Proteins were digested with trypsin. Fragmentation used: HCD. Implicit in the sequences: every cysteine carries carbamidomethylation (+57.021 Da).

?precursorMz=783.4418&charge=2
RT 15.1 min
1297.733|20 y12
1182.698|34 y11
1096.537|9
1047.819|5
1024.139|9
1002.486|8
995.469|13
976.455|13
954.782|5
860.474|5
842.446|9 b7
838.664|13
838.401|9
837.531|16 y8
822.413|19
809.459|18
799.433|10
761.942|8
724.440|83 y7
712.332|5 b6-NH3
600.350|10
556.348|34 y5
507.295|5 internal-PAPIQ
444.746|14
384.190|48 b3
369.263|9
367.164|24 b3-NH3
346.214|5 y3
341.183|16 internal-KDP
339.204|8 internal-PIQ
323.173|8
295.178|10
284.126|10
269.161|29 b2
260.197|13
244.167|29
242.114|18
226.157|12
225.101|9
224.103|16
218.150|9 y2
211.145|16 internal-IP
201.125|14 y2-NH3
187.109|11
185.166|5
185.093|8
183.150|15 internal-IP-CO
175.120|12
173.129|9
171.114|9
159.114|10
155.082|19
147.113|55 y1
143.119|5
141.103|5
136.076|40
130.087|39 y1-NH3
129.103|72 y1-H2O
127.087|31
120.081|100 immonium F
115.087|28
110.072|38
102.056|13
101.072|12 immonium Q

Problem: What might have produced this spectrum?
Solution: (carb)-PKDPTFIPAPIQAK
How sure: 99%

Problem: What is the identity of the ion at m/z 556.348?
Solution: The peak at m/z 556.348 is y5: the last 5 residues (PIQAK), charge 1+.